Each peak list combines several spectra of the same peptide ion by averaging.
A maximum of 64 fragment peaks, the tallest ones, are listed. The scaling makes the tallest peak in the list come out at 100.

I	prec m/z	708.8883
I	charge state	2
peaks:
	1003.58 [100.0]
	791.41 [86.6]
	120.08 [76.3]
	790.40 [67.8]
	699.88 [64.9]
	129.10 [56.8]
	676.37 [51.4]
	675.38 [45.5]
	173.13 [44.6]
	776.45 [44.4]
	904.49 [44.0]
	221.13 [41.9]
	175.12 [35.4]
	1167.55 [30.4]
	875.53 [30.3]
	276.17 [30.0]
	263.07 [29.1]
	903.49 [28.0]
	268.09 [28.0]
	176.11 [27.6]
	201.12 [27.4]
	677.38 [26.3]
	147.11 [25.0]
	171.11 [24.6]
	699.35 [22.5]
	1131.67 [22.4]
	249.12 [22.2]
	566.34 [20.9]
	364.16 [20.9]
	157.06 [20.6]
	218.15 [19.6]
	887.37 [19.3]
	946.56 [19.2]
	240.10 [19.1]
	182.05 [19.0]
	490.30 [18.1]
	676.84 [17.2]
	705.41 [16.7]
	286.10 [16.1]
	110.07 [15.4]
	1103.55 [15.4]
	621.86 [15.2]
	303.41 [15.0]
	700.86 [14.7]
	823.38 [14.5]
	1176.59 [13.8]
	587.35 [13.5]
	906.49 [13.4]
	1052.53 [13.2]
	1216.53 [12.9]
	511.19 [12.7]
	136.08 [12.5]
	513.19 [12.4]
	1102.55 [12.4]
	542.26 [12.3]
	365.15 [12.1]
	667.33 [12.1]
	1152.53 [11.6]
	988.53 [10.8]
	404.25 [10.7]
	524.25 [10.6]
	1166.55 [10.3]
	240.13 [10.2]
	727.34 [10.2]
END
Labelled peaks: 129.10 y1-18; 147.11 y1; 201.12 y2-17; 218.15 y2; 268.09 b2-18; 286.10 b2; 404.25 y4; 524.25 b5-18; 542.26 b5; 566.34 y12(2+); 621.86 y13-17(2+); 699.88 prec-18(2+); 705.41 y7; 776.45 y8; 875.53 y9; 946.56 y10; 1003.58 y11; 1131.67 y12
Leading candidate: [Acetyl]-DQKGAVASLTSVAK
Estimated probability: 0.98
Monoisotopic mass: 1415.7620 Da
Explained intensity: 32%
Backbone bonds with an ion: 9 of 13
Protein match: Formate acetyltransferase 1 (pflB, P09373)
Residues: 641-654
Protein's organism: Escherichia coli
Order not shown by the fragments: D1-Q2, S8-T10, S11-V12

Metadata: The biological source of the sample is Escherichia coli. Fragmentation used: HCD.